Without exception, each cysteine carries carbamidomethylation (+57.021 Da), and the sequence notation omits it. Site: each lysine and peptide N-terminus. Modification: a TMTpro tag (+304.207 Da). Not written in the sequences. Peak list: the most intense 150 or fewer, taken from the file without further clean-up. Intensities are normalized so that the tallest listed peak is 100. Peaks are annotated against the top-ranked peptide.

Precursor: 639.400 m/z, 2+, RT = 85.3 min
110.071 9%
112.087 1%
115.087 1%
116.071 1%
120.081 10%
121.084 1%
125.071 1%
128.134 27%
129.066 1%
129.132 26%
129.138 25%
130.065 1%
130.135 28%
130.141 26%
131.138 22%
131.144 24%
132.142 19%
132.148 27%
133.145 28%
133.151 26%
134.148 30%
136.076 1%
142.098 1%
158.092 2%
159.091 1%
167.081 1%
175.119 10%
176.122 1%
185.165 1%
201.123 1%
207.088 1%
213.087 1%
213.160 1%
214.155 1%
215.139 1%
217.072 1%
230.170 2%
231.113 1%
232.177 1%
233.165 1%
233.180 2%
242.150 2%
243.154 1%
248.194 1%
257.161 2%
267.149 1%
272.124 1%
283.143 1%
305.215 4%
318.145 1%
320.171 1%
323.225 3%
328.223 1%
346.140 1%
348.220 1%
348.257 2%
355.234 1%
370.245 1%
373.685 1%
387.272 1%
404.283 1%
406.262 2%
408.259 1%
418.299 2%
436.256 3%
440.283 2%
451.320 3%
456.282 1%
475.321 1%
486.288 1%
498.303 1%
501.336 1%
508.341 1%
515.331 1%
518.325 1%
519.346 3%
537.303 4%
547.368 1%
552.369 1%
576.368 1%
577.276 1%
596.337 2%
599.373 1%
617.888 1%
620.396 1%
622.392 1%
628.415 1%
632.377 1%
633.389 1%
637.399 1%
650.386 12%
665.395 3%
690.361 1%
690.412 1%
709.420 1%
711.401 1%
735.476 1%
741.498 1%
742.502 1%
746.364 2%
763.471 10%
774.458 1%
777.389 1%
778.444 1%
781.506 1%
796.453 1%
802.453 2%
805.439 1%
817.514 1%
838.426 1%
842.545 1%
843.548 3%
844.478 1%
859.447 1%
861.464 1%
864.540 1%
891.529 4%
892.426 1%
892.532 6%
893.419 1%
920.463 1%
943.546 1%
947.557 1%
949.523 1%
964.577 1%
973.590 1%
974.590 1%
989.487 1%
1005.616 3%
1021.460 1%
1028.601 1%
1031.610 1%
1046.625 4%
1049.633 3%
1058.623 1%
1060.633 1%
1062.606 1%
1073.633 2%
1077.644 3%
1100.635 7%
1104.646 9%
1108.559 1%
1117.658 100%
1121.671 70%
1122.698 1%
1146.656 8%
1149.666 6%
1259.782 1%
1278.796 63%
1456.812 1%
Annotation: 175.119 -> y1 +R, 387.272 -> y3 +LV, 515.331 -> y4 +Q, 628.415 -> y5 +L, 741.498 -> y6 +L, 842.545 -> y7 +T, 436.256 -> b1 +M, 537.303 -> b2 +T, 650.386 -> b3 +L, 763.471 -> b4 +L, 891.529 -> b5 +Q, 158.092 -> y1-NH3, 257.161 -> y2-NH3, 370.245 -> y3-NH3, 498.303 -> y4-NH3, 632.377 -> b3-H2O, 408.259 -> a1, 622.392 -> a3, 735.476 -> a4, 112.087 -> Imm-R-NH3, 305.215 -> tag ion, 128.134 -> reporter, 129.132 -> reporter, 129.138 -> reporter, 130.135 -> reporter, 130.141 -> reporter, 131.138 -> reporter, 131.144 -> reporter, 132.142 -> reporter, 132.148 -> reporter, 133.145 -> reporter, 133.151 -> reporter, 134.148 -> reporter, 176.122 -> y1 M+1
Top candidate: MTLLQLVR
Probability: 0.90
Formula: C51[13C]7H105N13[15N]2O14S
Share of listed intensity explained: 48%
Cleavages seen: 6 of 7
Protein's organism: Rattus norvegicus

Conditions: The sample was taken from Rattus norvegicus. Recorded for this sample: material: hippocampus; time: aged (70 weeks old at start); tmt mix: ethanol gavage and water gavage rats; fraction: 1. The digesting enzyme was trypsin. These spectra were measured on Q Exactive HF.